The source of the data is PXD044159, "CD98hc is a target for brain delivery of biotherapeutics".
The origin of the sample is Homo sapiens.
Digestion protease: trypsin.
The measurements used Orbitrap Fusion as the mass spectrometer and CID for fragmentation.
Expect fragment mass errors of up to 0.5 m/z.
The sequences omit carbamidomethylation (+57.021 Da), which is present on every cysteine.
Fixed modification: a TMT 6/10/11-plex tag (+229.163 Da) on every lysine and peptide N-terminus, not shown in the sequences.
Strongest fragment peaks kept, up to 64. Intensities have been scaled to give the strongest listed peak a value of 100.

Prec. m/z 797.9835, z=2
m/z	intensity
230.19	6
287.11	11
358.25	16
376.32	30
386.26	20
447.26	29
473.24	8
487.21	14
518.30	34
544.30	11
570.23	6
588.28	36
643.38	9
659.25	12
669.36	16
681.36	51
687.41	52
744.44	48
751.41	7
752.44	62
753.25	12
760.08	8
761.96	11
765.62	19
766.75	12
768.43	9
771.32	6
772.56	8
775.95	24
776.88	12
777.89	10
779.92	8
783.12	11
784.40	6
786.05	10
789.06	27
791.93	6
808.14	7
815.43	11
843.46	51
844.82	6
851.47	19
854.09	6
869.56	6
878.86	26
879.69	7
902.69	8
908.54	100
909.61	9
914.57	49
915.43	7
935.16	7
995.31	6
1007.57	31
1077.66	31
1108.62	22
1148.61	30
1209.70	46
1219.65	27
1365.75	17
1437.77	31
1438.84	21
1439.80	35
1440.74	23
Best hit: GVTTVGVAYAAK
Match confidence: 0.99
Mass error: +1.8 ppm; Intensity explained: 67%; Cleavages seen: 11 of 11; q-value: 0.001; Neutral mass: 1593.952 Da; Peptide ends: one end was not made by the enzyme; Order not fixed by the main ion series: none
Assigned peaks:
y1: 376.32
y2: 447.26
y3: 518.30
y4: 681.36
y5: 752.44
y6: 851.47
y7: 908.54
y8: 1007.57
y9: 1108.62
y10: 1209.70
b1: 287.11
b2: 386.26
b3: 487.21
b4: 588.28
b5: 687.41
b6: 744.44
b7: 843.46
b8: 914.57
b9: 1077.66
b10: 1148.61
b11: 1219.65
b4-H2O: 570.23
b5-H2O: 669.36
a2 or y1-H2O: 358.25
prec-H2O++: 789.06
y5 isotope: 753.25
y7 isotope: 909.61
b8 isotope: 915.43